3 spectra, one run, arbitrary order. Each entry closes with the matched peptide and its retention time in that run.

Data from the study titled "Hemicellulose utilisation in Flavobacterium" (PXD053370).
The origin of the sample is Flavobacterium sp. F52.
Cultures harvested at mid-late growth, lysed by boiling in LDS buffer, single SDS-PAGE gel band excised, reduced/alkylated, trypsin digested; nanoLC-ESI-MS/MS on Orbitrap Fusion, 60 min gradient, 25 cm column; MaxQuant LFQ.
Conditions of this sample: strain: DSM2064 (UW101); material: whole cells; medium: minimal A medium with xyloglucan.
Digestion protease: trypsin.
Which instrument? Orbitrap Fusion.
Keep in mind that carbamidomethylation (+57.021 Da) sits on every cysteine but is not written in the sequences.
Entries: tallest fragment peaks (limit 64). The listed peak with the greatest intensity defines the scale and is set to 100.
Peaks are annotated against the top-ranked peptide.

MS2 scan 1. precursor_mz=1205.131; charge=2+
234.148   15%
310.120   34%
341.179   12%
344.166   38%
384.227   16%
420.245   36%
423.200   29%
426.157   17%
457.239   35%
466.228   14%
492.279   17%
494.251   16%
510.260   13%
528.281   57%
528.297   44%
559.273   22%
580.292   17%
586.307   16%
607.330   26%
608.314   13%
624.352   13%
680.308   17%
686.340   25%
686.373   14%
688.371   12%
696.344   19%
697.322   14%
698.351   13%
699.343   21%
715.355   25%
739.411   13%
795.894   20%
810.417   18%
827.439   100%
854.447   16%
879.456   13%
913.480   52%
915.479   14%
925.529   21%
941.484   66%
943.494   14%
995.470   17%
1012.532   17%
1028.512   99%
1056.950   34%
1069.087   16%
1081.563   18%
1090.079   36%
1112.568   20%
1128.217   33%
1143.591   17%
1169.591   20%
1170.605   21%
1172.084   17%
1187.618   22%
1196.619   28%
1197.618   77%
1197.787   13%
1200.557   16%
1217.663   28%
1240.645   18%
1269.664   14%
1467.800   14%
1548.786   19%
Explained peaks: 234.148: y2, 420.245: y4, 913.480: y8, 1028.512: y9, 1240.645: y11, 1467.800: y13, 941.484: y16^2, 1012.532: y18^2, 1069.087: y19^2, 457.239: b5, 528.281: b6, 827.439: b8, 1169.591: b11, 510.260: b6-H2O, 696.344: b7-H2O, 697.322: b7-NH3, 810.417: b8-NH3, 1196.619: parent-NH3^2, 423.200: LN(+0.98)GH internal, 494.251: GHLW internal
Possible identities:
1) GTNLAAWLDNLVLN(+0.98)GHLWSVSK: 99%
RT: 46.6 min

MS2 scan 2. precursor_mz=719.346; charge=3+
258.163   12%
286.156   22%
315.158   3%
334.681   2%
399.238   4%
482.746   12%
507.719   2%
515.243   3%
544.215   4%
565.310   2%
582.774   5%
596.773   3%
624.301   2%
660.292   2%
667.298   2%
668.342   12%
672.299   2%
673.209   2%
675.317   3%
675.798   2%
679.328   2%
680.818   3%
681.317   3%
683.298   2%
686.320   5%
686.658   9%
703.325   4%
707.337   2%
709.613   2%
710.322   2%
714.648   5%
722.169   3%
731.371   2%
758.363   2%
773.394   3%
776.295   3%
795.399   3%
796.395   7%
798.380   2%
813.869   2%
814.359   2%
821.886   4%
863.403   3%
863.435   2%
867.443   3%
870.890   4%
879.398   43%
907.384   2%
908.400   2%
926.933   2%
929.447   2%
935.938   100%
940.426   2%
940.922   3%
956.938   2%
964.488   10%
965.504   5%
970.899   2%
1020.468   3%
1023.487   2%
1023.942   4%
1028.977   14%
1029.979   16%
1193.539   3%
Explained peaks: 668.342: y6, 796.395: y8, 867.443: y9, 964.488: y10, 482.746: y10^2, 821.886: y15^2, 879.398: y16^2, 935.938: y17^2, 1028.977: y18^2, 686.320: y18^3, 286.156: b2, 399.238: b3, 515.243: b8^2, 596.773: b9^2, 680.818: b11^2, 870.890: y16-NH3^2, 926.933: y17-H2O^2, 1020.468: y18-NH3^2, 672.299: b11-NH3^2, 258.163: a2, 544.215: N(+0.98)QYH internal, 681.317: b11^2 iso1, 686.658: y18^3 iso1
Possible identities:
1) VWIN(+0.98)QYHSYPAGAPFGGYK: 98%
RT: 35.1 min

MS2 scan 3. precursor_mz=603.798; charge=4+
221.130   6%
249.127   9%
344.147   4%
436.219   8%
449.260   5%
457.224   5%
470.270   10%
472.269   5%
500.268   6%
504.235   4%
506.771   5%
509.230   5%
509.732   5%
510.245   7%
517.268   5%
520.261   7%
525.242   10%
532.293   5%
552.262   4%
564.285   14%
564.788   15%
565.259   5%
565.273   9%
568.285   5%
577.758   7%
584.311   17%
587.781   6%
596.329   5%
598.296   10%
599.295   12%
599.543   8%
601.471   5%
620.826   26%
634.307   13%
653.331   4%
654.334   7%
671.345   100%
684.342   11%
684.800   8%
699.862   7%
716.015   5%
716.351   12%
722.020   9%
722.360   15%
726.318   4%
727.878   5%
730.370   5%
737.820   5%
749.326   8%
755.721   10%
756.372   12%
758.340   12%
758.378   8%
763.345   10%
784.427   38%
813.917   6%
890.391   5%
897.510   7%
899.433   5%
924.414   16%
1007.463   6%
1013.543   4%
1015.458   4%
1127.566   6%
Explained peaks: 470.270: y4, 584.311: y5, 671.345: y6, 784.427: y7, 897.510: y8, 449.260: y8^2, 506.771: y9^2, 1127.566: y10, 564.285: y10^2, 620.826: y11^2, 699.862: y13^2, 813.917: y15^2, 722.020: y20^3, 899.433: b8, 758.340: b14^2, 653.331: y6-H2O, 577.758: b11-H2O^2, 634.307: b12-H2O^2, 749.326: b14-H2O^2, 221.130: a2, 599.295: parent-H2O^4, 599.543: parent-NH3^4, 457.224: LN(+0.98)DL internal, 564.788: y10^2 iso1, 722.360: y20^3 iso1
Possible identities:
1) FTNATHNLDGTLN(+0.98)DLLSNVSHK: 98%
RT: 31.3 min